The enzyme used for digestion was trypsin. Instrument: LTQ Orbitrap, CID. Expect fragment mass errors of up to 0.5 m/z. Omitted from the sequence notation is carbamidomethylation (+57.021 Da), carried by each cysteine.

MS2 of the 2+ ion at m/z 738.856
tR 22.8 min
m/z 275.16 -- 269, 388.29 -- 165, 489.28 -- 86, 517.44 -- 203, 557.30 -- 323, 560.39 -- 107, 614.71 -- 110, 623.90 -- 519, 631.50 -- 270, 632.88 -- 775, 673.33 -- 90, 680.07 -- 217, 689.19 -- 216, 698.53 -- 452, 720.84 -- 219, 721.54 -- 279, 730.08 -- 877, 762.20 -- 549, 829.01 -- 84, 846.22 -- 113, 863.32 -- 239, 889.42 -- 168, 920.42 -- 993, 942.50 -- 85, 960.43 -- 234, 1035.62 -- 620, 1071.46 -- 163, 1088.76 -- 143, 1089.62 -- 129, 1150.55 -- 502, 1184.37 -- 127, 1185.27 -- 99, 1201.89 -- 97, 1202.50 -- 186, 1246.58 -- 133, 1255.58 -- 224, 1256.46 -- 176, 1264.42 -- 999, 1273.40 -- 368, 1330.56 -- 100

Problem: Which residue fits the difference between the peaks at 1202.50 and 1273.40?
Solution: Spacing 70.90 -> alanine (A), residue mass 71.04.

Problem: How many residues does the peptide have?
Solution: Its length is 14 residues.

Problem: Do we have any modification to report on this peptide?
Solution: No.

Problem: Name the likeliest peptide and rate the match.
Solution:
1) VLNDDGTMNELAGK (confidence 0.99)

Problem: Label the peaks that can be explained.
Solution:
275.16 y3
388.29 y4
517.44 y5
557.30 b5
623.90 y12-H2O++
631.50 y6
632.88 y12++
689.19 y13++
730.08 prec-H2O++
762.20 y7
846.22 b8
863.32 y8
920.42 y9
942.50 b9-H2O
960.43 b9
1035.62 y10
1071.46 b10-H2O
1150.55 y11
1202.50 b11
1246.58 y12-H2O
1255.58 b12-H2O
1256.46 b12-H2O 13C
1264.42 y12
1273.40 b12
1330.56 b13